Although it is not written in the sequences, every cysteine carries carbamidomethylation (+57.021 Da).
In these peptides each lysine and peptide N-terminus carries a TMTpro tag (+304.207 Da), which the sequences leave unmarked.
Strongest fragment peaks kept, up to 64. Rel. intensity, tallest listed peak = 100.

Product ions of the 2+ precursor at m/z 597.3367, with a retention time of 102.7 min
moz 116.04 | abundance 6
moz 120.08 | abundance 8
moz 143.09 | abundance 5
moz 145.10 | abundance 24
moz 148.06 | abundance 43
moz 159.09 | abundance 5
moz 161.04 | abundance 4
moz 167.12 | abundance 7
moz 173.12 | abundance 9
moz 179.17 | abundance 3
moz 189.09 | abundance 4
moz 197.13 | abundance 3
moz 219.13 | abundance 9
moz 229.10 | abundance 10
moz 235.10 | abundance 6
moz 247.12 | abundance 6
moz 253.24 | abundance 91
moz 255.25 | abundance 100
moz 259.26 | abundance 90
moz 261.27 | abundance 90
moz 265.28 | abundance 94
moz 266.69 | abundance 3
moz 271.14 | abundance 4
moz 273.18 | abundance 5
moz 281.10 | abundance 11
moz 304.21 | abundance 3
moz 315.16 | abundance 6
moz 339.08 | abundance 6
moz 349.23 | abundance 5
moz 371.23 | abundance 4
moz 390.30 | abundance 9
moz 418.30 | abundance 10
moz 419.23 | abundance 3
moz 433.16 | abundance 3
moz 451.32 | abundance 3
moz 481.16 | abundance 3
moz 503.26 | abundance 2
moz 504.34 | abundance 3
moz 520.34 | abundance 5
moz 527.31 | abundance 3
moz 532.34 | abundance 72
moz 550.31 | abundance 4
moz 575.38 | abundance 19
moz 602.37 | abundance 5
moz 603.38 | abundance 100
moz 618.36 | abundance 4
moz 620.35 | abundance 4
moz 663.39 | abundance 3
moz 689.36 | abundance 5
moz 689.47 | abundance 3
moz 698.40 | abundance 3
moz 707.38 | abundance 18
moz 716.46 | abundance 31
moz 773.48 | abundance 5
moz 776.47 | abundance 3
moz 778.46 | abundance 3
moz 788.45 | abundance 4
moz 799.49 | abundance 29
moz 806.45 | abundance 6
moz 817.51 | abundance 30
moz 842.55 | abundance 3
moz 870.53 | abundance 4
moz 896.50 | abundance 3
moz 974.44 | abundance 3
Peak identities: 148.06 -> y1 +E, 418.30 -> b1 +I, 532.34 -> b2 +N, 603.38 -> b3 +A, 716.46 -> b4 +L, 817.51 -> b5 +T, 799.49 -> b5-18, 870.53 -> b6-18, 390.30 -> a1, 504.34 -> a2, 575.38 -> a3
Candidate: INALTAASE [98%]
Formula: C45[13C]7H89N11[15N]2O18 | Calculated mass: 1192.6624 Da

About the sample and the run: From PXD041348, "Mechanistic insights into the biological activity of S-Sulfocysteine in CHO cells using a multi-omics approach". Taxon: Cricetulus griseus. Experimental condition: run type: fraction series; strain: CHO-K1 GS; material: cells; extract: tryptic peptides, high pH reversed-phase fraction; fraction: fraction 2. Protein cleavage by trypsin. Measurements were performed with timsTOF Pro as the instrument.